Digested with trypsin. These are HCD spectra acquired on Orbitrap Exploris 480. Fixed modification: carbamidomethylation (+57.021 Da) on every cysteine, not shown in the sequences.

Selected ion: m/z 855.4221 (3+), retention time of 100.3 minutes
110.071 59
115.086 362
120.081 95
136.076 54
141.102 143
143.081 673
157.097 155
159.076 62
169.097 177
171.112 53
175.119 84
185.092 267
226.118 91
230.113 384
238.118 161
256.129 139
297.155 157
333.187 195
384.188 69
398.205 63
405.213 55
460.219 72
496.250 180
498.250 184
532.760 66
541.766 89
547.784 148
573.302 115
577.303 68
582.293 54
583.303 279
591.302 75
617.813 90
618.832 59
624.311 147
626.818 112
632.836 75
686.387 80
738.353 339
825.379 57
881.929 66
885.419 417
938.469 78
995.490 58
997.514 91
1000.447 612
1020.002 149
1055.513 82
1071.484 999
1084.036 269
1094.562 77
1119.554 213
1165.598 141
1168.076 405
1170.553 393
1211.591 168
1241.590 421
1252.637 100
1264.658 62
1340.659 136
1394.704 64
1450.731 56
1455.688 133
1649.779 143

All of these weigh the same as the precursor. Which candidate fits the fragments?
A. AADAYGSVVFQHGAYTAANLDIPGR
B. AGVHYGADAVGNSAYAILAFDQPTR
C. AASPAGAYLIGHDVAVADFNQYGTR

Choose C, AASPAGAYLIGHDVAVADFNQYGTR. Matching b and y ions: 3 for A, 1 for B and 26 for C.

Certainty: 99%
Fragment annotation: 1071.484 -> y9; 143.081 -> b2; 1000.447 -> y8; 1241.590 -> y11; 885.419 -> y7; 1168.076 -> y22++; 1170.553 -> y10; 230.113 -> b3; 115.086 -> a2; 738.353 -> y6; 1084.036 -> y20++; 185.092 -> internal SP; 1119.554 -> y21++; 333.187 -> y3; 496.250 -> y4; 169.097 -> internal PA; 1211.591 -> y23++; 238.118 -> internal ASP-H2O; 297.155 -> internal PAGA; 157.097 -> internal SP-CO; 1020.002 -> y18++; 624.311 -> y5; 1649.779 -> y15; 141.102 -> internal PA-CO; 256.129 -> internal ASP; 1340.659 -> y12; 1455.688 -> y13; 573.302 -> internal PAGAYL; 120.081 -> Imm-F; 226.118 -> internal PAG; 175.119 -> y1; 1055.513 -> y19++; 938.469 -> y17++; 460.219 -> internal PAGAY; 881.929 -> y16++; 1394.704 -> b15; 398.205 -> b5; 159.076 -> internal AS; 110.071 -> Imm-H; 825.379 -> y15++; 405.213 -> internal GAYL; 136.076 -> Imm-Y; 171.112 -> internal IG